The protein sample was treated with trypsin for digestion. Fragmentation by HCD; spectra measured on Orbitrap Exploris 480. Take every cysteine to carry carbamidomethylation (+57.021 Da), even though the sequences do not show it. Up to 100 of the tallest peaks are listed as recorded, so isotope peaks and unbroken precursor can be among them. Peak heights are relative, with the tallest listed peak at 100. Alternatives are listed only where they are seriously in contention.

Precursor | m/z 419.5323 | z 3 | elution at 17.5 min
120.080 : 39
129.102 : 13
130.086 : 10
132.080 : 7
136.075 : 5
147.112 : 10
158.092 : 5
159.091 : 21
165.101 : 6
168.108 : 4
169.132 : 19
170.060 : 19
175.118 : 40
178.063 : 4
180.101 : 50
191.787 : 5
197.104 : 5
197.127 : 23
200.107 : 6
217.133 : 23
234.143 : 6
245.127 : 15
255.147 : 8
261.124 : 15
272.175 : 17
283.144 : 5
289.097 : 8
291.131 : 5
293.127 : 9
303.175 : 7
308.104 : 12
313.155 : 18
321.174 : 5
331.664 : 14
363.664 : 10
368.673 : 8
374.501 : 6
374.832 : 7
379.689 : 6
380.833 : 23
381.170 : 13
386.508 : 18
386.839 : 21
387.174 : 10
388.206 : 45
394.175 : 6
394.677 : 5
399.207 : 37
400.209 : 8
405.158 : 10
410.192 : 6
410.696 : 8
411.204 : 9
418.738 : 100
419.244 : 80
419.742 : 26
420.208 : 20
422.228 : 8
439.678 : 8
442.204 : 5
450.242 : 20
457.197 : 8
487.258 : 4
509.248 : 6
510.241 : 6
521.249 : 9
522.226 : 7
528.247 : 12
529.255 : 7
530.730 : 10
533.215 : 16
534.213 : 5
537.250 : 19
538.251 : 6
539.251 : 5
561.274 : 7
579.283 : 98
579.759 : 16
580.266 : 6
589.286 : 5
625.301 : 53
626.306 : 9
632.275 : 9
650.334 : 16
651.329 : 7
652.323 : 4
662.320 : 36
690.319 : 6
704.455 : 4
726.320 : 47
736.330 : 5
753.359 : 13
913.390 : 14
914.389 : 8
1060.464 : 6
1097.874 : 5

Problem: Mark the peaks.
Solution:
  175.118 y1 +R
  399.207 y3 +SH
  200.107 y3++
  528.247 y4 +E
  625.301 y5 +P
  313.155 y5++
  753.359 y6 +Q
  913.390 y7 +C
  457.197 y7++
  1060.464 y8 +F
  530.730 y8++
  386.508 y9+++ +P
  197.127 b2 +VP
  632.275 b5 +FCQ
  158.092 y1-NH3
  510.241 y4-H2O
  736.330 y6-NH3
  368.673 y6-NH3++
  169.132 a2
  405.158 internal-PFC
  533.215 internal-PFCQ
  120.080 immonium F
  386.839 y9+++ M+1
  387.174 y9+++ M+2
  400.209 y3 M+1
  529.255 y4 M+1
  626.306 y5 M+1
  914.389 y7 M+1

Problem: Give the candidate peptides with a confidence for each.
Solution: VPFCQPESHR
Certainty: 99%